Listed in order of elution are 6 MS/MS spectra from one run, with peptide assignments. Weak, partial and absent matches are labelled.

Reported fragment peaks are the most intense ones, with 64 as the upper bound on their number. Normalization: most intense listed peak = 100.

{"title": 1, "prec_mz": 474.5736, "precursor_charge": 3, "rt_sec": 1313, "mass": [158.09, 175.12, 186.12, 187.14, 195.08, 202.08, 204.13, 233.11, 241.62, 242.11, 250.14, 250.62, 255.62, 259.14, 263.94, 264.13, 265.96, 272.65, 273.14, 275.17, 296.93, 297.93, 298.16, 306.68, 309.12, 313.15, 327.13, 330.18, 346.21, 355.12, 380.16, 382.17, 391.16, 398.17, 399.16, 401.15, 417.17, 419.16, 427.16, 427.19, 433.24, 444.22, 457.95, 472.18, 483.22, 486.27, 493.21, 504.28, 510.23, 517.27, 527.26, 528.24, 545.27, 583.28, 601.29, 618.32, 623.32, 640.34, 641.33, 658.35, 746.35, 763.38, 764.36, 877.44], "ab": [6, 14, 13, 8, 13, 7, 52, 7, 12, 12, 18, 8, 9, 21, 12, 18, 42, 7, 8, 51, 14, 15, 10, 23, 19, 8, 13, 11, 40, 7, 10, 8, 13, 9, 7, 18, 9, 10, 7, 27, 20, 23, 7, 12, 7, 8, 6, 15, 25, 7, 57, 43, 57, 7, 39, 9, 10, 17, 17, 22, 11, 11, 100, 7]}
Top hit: KSNNTIYN(-nh3)ASAAGK - 0.75
Interpreted peaks:
m/z 764.36: y8
m/z 545.27: b5
m/z 527.26: b5-H2O
m/z 204.13: y2
m/z 275.17: y3
m/z 528.24: b5-NH3
m/z 346.21: y4
m/z 601.29: y7
m/z 427.19: b4-NH3
m/z 444.22: b4
m/z 658.35: b6
m/z 433.24: y5
m/z 264.13: b5-H2O++
m/z 640.34: b6-H2O
m/z 641.33: b6-NH3
m/z 504.28: y6
m/z 186.12: y2-H2O
m/z 327.13: int N(-nh3)ASA
m/z 330.18: b3
m/z 746.35: y8-H2O
m/z 419.16: int YN(-nh3)AS
m/z 417.17: int SNNT
m/z 486.27: y6-H2O
m/z 273.14: b5++
m/z 313.15: b3-NH3
m/z 517.27: a5
m/z 202.08: int SN
m/z 877.44: y9
m/z 583.28: y7-H2O

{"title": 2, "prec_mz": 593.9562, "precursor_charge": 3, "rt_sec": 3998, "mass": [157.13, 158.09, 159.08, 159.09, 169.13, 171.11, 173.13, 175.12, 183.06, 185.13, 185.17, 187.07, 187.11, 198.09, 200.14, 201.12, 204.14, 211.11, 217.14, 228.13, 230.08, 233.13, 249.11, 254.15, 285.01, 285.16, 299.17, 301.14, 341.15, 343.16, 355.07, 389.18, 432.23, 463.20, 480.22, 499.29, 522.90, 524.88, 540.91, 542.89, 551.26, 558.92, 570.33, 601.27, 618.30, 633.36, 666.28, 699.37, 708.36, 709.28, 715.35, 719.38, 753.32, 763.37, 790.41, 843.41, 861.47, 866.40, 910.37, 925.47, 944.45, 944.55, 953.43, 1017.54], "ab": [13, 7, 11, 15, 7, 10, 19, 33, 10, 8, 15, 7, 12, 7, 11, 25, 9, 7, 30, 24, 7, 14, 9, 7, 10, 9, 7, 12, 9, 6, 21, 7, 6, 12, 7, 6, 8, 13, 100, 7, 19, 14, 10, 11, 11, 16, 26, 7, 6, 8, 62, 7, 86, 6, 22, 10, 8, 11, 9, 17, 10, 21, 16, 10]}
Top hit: VQASLAEGASLSDAW(diox)SR - 0.90
Error: +1.8 ppm
Source protein: Photosystem II CP47 reaction center protein (psbB, P37255)
Taxon: Chlamydomonas reinhardtii
Stretches of unproven order: V1-Q2, S4-L5, G8-A9, W15-S16
Interpreted peaks:
m/z 753.32: y6
m/z 175.12: y1
m/z 666.28: y5
m/z 228.13: b2
m/z 551.26: y4
m/z 953.43: y8
m/z 159.09: W immonium
m/z 463.20: y3-NH3
m/z 200.14: a2
m/z 866.40: y7
m/z 570.33: b6
m/z 299.17: b3
m/z 480.22: y3
m/z 211.11: b2-NH3
m/z 158.09: y1-NH3
m/z 699.37: b7
m/z 499.29: b5

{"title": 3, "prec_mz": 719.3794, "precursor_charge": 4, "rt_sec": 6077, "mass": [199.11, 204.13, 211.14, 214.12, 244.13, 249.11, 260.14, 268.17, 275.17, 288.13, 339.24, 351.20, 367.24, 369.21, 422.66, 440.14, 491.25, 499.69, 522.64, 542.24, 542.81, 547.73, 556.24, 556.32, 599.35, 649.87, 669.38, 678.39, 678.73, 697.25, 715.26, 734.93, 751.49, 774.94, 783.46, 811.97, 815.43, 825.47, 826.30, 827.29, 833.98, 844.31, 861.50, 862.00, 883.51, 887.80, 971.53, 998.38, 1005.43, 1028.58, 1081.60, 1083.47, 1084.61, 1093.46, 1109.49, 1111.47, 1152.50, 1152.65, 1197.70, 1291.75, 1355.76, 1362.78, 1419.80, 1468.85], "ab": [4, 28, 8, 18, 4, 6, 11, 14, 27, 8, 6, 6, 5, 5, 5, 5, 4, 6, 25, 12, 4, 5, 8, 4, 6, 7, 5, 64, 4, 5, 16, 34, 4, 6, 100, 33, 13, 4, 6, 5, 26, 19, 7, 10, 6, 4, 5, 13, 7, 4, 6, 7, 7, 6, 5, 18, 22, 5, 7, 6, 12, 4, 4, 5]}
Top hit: VNSDFQEPGLVTPLGTLLRPLNSEAGK, carrying a sodium ion in place of a proton (+21.982 Da) at an undetermined site - 0.90
Source protein: Photosystem II reaction center protein H (psbH, P22666)
Taxon: Chlamydomonas reinhardtii
Interpreted peaks:
m/z 783.46: y15++
m/z 678.39: y13++
m/z 734.93: y14++
m/z 204.13: y2
m/z 275.17: y3
m/z 833.98: y16++
m/z 522.64: y15+++
m/z 214.12: b2
m/z 268.17: int PGL
m/z 815.43: y8
m/z 1355.76: y13
m/z 211.14: int PL
m/z 649.87: y12++
m/z 1084.61: y10
m/z 1197.70: y11
m/z 883.51: y17++
m/z 1081.60: y21++
m/z 774.94: y15-NH3++
m/z 599.35: y11++
m/z 1109.49: b10
m/z 669.38: y13-H2O++
m/z 1468.85: y14
m/z 971.53: y9
m/z 367.24: int PGLV
m/z 369.21: int TPLG
m/z 542.81: y10++
m/z 887.80: y25+++
m/z 825.47: y16-NH3++
m/z 556.32: y16+++
m/z 491.25: y5
m/z 199.11: int TP

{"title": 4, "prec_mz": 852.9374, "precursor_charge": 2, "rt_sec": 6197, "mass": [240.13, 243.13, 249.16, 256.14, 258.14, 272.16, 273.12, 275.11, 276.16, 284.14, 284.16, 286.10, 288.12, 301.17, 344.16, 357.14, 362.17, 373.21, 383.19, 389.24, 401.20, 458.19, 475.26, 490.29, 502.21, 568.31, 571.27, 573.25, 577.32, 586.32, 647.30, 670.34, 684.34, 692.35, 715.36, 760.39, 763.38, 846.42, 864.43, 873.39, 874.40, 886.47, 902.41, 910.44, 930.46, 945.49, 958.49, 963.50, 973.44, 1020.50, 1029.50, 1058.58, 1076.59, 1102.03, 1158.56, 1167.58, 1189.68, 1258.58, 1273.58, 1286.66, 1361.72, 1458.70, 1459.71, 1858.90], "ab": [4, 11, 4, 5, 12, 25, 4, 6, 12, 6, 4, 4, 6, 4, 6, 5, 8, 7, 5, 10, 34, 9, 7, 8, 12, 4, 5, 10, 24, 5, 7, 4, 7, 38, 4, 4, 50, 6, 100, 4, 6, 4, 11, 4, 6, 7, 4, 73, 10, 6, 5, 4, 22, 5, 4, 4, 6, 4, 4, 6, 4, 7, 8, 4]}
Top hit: unassigned

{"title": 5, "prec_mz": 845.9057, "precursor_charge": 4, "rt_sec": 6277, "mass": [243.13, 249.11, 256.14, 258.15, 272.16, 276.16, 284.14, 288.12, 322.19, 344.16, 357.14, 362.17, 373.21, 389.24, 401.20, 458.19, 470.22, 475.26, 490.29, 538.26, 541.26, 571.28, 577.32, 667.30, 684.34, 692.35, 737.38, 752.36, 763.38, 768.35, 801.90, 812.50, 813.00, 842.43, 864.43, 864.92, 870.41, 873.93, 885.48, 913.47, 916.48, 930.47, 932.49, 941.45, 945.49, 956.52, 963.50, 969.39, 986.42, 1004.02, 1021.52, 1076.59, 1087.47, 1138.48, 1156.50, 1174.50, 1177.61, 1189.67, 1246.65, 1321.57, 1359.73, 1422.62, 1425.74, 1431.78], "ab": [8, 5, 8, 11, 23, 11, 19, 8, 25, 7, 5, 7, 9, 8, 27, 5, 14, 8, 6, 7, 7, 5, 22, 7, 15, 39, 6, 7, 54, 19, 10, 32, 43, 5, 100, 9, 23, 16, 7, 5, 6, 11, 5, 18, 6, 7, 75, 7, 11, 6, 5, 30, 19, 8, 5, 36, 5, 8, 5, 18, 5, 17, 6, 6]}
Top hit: GPAPLSLALAHC(cam)DVAESGLVTFSTW(diox)TETDFR - 0.40
Interpreted peaks:
m/z 1174.50: y9
m/z 322.19: y2
m/z 272.16: int SLA
m/z 1087.47: y8
m/z 768.35: y6
m/z 1321.57: y10
m/z 1422.62: y11
m/z 873.93: b18++
m/z 258.15: int SGL
m/z 986.42: y7
m/z 930.47: b19++
m/z 801.90: b16++
m/z 864.92: b18-H2O++
m/z 288.12: int AES
m/z 969.39: y7-NH3
m/z 667.30: y5
m/z 538.26: y4
m/z 737.38: b15++
m/z 1021.52: b21-H2O++

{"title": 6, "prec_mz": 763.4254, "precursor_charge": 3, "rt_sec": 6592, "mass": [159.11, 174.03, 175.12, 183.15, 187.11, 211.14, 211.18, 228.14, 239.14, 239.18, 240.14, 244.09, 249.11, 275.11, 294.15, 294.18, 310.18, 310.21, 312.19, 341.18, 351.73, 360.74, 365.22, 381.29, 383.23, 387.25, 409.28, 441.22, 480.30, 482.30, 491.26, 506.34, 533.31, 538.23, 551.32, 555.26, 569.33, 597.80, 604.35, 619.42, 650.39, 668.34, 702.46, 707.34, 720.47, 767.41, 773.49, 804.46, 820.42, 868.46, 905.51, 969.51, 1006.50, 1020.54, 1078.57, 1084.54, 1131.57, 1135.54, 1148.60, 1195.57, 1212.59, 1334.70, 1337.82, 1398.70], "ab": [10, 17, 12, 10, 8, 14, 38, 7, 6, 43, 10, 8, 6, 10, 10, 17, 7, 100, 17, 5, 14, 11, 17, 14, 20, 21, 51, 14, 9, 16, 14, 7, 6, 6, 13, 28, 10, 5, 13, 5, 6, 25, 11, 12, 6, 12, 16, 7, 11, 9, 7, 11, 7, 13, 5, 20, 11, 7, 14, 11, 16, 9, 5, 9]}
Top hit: (+26)-VLAVPLTAVSVQDTTVLNFM(ox)K - 0.90
Error: +2.0 ppm
Source protein: Flagellar associated protein (CHLRE_02g081050v5, A0A2K3E0J7)
Taxon: Chlamydomonas reinhardtii
Stretches of unproven order: V1-L2, A8-V9, S10-V11, M20-K21
Interpreted peaks:
m/z 310.21: b3
m/z 409.28: b4
m/z 239.18: b2
m/z 211.18: a2
m/z 555.26: y4
m/z 668.34: y5
m/z 1084.54: y9
m/z 383.23: int PLTA
m/z 294.18: int PLT-H2O
m/z 312.19: int PLT
m/z 482.30: int PLTAV
m/z 1212.59: y10
m/z 773.49: b8-H2O
m/z 381.29: a4
m/z 211.14: int PL
m/z 491.26: y4-CH4SO
m/z 1148.60: y10-CH4SO
m/z 441.22: y3
m/z 1020.54: y9-CH4SO
m/z 604.35: y5-CH4SO
m/z 767.41: y6
m/z 702.46: b7-H2O
m/z 969.51: y8
m/z 1195.57: y10-NH3
m/z 569.33: int PLTAVS
m/z 294.15: y2
m/z 159.11: int VS-CO
m/z 183.15: int PL-CO
m/z 1398.70: y12
m/z 1334.70: y12-CH4SO
m/z 868.46: y7
m/z 187.11: int VS
m/z 244.09: int QD
m/z 905.51: y8-CH4SO
m/z 804.46: y7-CH4SO
m/z 228.14: int VQ
m/z 506.34: b5
m/z 538.23: y4-NH3
m/z 720.47: b7
m/z 597.80: y10-H2O++
m/z 619.42: b6

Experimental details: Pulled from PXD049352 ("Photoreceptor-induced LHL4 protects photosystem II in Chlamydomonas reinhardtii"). Organism(s): Chlamydomonas reinhardtii. The study examines how the LHC-like protein LHL4, induced by UV-B and blue light photoreceptor signalling in Chlamydomonas reinhardtii, protects photosystem II under light stress. Crosslinking mass spectrometry was applied to LHL4-containing blue native gel bands from thylakoids to map its interaction with monomeric photosystem II core complexes. Mildly lysed cells crosslinked with DMTMM, thylakoids purified and separated by BN-PAGE; LHL4 bands excised, re-crosslinked, in-gel digested; 180 min LC gradient, Orbitrap Exploris 480, stepped HCD, charge 3-8. The proteins had been digested by trypsin. Acquisition instrument: Orbitrap Exploris 480.